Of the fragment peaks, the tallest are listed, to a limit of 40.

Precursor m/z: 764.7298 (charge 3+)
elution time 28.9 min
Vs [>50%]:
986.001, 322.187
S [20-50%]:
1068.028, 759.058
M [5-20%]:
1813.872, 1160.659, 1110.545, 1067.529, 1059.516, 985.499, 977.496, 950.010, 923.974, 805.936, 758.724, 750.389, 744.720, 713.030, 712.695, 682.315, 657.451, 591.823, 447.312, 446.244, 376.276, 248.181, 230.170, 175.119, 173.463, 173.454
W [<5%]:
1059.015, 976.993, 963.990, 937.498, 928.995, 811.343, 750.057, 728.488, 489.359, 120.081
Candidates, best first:
* (+229.16)-TDLEK(+229.16)DIISDTSGDFR, carrying a sodium ion in place of a proton (+21.982 Da) at an undetermined site	0.40
Measured neutral mass: 2291.168 Da
Assigned peaks:
986.001 → b14^2
322.187 → y2
759.058 → prec-NH3^3
805.936 → b10^2
591.823 → b6^2
230.170 → intact tag
758.724 → prec-H2O^3
682.315 → y6
175.119 → y1
446.244 → b2
977.496 → b14-NH3^2
1110.545 → y10
923.974 → y14^2
976.993 → b14-H2O^2
120.081 → F immonium

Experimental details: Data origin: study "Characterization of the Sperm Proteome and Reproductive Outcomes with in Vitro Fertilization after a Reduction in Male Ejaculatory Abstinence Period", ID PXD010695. organism=Homo sapiens. Recorded for this sample: material: sperm from semen; clinical group: normal. The digesting enzyme was trypsin. Instrument: Orbitrap Fusion (fragmentation by HCD).